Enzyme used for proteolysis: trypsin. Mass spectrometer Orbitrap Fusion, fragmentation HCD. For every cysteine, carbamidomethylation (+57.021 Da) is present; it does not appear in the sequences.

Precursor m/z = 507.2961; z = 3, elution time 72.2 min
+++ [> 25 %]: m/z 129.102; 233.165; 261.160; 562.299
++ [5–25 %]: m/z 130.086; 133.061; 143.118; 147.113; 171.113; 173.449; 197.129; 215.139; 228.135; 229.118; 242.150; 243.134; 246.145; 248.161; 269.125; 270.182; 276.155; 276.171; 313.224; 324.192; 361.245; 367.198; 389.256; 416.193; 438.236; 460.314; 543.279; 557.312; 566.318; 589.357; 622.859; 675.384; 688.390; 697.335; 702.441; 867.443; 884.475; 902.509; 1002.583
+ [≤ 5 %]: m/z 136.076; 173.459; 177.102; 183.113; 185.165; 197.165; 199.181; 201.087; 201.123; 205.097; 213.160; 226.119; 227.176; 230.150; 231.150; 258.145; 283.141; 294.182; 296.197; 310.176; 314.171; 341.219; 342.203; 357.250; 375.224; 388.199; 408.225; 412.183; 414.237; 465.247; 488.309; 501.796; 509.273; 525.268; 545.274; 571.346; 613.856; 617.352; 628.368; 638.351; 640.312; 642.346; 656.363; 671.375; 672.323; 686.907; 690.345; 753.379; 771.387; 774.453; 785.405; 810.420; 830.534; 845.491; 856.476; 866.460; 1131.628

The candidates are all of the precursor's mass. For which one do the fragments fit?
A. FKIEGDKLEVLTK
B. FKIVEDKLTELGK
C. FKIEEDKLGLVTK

Selected: A, FKIEGDKLEVLTK.

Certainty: secure
Peak assignments: 129.102: y1-H2O+, 147.113: y1+, 248.161: y2+, 130.086: y1-NH3+, 276.171: b2+, 589.357: y5+, 702.441: y6+, 557.312: b5-H2O+, 361.245: y3+, 460.314: y4+, 566.318: y10++, 1002.583: y9+, 622.859: y11++, 389.256: b3+, 324.192: int(LEV-H2O), 342.203: int(LEV), 230.150: y2-H2O+, 501.796: y9++, 1131.628: y10+, 571.346: y5-H2O+, 414.237: int(GDKL), 686.907: y12++, 613.856: y11-H2O++, 830.534: y7+, 690.345: b6+
Likely also present: FGIGMAAGYK [z=2] - 205.097: b2+, 310.176: y2+, 367.198: y3+, 438.236: y4+, 509.273: y5+, 640.312: y6+, 697.335: y7+, 810.420: y8+, 867.443: y9+